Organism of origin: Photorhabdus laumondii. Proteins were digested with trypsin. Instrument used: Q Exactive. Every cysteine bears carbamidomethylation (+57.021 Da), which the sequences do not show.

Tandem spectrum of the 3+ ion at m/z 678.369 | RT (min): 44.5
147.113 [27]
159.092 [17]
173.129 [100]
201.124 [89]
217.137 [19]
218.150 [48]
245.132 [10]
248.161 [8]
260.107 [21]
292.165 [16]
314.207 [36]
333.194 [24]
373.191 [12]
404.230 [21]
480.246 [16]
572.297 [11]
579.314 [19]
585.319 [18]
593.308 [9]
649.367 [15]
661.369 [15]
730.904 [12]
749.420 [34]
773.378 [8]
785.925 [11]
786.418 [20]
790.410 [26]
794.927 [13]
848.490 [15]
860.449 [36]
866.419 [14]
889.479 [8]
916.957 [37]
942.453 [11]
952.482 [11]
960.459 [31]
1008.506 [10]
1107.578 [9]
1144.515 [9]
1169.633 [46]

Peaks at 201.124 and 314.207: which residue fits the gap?
Spacing 113.083 -> leucine or isoleucine (L/I), residue mass 113.084.

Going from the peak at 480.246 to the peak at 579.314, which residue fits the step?
gap=99.068; residue=valine (V); residue mass=99.068

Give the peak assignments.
[(147.113, "y1"), (173.129, "a2"), (201.124, "b2"), (217.137, "IM-CO internal"), (218.150, "y2"), (245.132, "IM internal"), (260.107, "MQ internal"), (292.165, "YK internal"), (314.207, "b3"), (373.191, "IMQ internal"), (480.246, "y4"), (579.314, "y5"), (585.319, "y11²⁺"), (593.308, "b10²⁺"), (649.367, "y12²⁺"), (730.904, "y13²⁺"), (749.420, "y7"), (785.925, "y14-H2O²⁺"), (786.418, "y14-NH3²⁺"), (794.927, "y14²⁺"), (848.490, "y8"), (860.449, "y15²⁺"), (1169.633, "y11")]

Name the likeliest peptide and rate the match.
SLIMQYKPSHVAVVFDAK, probability 0.99

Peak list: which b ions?
b2, b3 and b10.